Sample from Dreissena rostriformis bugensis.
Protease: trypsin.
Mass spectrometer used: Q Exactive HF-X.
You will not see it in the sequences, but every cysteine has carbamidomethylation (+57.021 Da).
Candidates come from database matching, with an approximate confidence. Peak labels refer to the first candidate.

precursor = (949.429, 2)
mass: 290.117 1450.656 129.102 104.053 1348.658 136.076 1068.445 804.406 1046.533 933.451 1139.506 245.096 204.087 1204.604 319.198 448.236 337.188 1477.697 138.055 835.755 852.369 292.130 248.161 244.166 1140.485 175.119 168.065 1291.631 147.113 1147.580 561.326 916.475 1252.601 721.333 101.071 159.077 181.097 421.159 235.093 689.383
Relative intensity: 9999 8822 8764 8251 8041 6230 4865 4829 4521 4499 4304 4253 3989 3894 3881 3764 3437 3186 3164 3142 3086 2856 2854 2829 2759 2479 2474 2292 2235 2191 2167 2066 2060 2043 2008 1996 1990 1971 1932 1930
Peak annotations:
ion	m/z
Imm-Q	101.071
Imm-M	104.053
y1-H2O	129.102
y1	147.113
b2	159.077
y2	248.161
b3	290.117
y3	319.198
b4	421.159
y4	448.236
y5	561.326
y6	689.383
y7	804.406
y8	933.451
y9	1046.533
y10	1147.580
y11	1204.604
y12	1291.631
y13	1348.658
y14	1477.697
Plausible peptides:
* SAMMEGSGTLEDQLEATK (prob. 0.99)
Modifications: none; Molecular formula: C76H128N20O32S2; Calculated monoisotopic mass: 1896.8445 Da; From protein: SH3 domain-containing protein (DPMN_194384, A0A9D3XYY4); Position in protein: 1877-1894; Neutral mass: 1896.843 Da